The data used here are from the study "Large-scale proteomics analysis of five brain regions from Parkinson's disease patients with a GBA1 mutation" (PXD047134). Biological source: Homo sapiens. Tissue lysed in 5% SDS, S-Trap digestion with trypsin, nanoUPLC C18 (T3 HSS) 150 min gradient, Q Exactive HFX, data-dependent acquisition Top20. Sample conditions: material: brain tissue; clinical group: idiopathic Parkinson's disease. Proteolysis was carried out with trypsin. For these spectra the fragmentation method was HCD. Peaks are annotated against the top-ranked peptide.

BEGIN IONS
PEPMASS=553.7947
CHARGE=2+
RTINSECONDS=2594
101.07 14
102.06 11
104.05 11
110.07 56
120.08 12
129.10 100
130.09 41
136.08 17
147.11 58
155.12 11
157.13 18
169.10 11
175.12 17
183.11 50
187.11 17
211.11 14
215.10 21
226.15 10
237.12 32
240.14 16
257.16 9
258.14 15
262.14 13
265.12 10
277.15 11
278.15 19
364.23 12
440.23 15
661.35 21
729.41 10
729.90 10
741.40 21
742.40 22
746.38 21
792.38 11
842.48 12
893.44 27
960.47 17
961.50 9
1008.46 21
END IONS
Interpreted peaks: y1 = 147.11, y2 = 262.14, y7 = 842.48, b2 = 265.12, b6 = 746.38, b8 = 960.47, y1-H2O = 129.10, y1-NH3 = 130.09, a2 = 237.12, immonium Y = 136.08
Top hit: TYLRPDVDK
Certainty: 0.99
Not ruled out: none found
Precursor error: -1.7 ppm
Measured neutral mass: 1105.575 Da
Order not fixed by the main ion series: T1-Y2, L3-D6